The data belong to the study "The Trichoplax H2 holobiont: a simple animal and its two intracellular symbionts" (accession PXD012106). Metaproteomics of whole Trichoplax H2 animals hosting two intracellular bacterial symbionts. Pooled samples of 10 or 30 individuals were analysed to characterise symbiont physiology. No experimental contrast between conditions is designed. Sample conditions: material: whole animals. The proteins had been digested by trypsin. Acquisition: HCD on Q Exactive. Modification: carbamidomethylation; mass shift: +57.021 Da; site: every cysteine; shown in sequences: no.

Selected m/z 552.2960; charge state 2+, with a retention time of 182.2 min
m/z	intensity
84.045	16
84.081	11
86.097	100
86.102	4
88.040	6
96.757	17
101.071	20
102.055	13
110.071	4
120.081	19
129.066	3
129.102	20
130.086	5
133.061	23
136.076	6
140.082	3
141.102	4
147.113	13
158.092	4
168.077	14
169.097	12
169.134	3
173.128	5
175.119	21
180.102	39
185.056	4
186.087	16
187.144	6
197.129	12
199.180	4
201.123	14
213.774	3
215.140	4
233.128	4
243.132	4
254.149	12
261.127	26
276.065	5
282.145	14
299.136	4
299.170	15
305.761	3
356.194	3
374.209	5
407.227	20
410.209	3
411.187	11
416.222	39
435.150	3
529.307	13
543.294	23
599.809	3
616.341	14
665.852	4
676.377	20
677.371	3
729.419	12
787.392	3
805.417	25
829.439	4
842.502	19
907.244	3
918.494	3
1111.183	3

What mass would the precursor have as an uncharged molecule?
1102.577 Da, i.e. (m/z − 1.00728) × 2.

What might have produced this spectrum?
QGIEFLPGSR (0.99)

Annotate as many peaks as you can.
84.045 imm(E-18), 86.097 imm(L/I), 101.071 a(1), 102.055 imm(E), 120.081 imm(F), 158.092 a(2), 168.077 b(2)-18, 175.119 y(1), 186.087 b(2), 215.140 int IE-28, 243.132 int IE, 282.145 b(3)-17, 299.170 b(3), 410.209 b(4)-18, 411.187 b(4)-17, 416.222 y(4), 529.307 y(5), 543.294 precursor-18^2+, 676.377 y(6), 805.417 y(7), 918.494 y(8)